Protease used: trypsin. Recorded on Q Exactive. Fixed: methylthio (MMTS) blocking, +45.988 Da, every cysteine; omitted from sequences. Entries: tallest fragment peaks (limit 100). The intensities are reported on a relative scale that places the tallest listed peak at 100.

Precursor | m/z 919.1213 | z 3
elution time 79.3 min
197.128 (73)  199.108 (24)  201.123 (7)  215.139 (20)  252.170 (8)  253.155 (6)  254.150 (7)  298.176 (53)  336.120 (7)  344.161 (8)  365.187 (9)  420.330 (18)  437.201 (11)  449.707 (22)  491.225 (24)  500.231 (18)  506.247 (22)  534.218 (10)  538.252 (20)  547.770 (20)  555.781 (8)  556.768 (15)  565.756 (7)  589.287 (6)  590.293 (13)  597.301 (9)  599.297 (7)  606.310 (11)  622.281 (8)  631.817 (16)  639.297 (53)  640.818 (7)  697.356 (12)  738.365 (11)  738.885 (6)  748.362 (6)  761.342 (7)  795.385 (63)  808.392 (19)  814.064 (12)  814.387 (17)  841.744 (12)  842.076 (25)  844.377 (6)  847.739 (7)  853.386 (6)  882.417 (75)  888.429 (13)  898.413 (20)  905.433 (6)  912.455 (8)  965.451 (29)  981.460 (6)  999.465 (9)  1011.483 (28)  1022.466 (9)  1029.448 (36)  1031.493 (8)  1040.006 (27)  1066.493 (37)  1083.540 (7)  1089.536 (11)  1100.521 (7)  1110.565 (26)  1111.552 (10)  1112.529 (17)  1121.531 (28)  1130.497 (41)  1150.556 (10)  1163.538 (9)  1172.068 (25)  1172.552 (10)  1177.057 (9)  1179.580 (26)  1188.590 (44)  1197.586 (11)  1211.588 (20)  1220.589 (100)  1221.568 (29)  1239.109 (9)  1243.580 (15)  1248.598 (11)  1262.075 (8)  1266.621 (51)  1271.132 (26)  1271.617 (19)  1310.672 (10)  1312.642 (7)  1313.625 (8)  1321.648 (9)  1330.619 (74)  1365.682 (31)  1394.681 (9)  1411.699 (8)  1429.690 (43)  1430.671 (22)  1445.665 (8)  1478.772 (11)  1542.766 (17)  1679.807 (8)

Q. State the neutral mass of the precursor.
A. Taking the proton mass 1.00728 off the m/z and then multiplying by 3 gives 2754.342 Da.

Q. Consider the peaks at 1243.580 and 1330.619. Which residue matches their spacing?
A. Gap of 87.039 observed, consistent with residue mass 87.032 for serine (S).

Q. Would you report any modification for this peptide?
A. Yes, report oxidation on M17.

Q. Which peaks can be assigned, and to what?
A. y22++ (1220.59), y8 (882.42), y12 (1330.62), b2-H2O (197.13), y7 (795.39), y5 (639.30), b3-H2O (298.18), y12-CH4SO (1266.62), y22-CH4SO++ (1188.59), y13 (1429.69), y10 (1130.50), y9 (1029.45), y13-CH4SO (1365.68), y9-CH4SO (965.45), y18++ (1011.48), y20++ (1121.53), y19++ (1040.01), y23++ (1271.13), y11-CH4SO (1179.58), y21++ (1172.07), internal TP (199.11), b2 (215.14), y4 (538.25), y22-H2O++ (1211.59), y14 (1542.77), y20-H2O++ (1112.53), y11 (1243.58), y16-H2O++ (888.43), y22+++ (814.06), y3 (437.20), y14-CH4SO (1478.77), y6 (738.37), y20-CH4SO++ (1089.54), internal PTYGD (534.22), y23-CH4SO++ (1239.11), y21-NH3++ (1163.54), y24++ (1321.65), y15 (1679.81), y13-H2O (1411.70), y19-NH3++ (1031.49), y5-NH3 (622.28), internal SL (201.12), y24-H2O++ (1312.64), y10++ (565.76), internal YGD (336.12), y23+++ (847.74), b14-NH3++ (748.36)

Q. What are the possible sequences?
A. LTTPTYGDLNHLVSLTM[Oxidation]SGVTTCLR
Posterior probability: 99%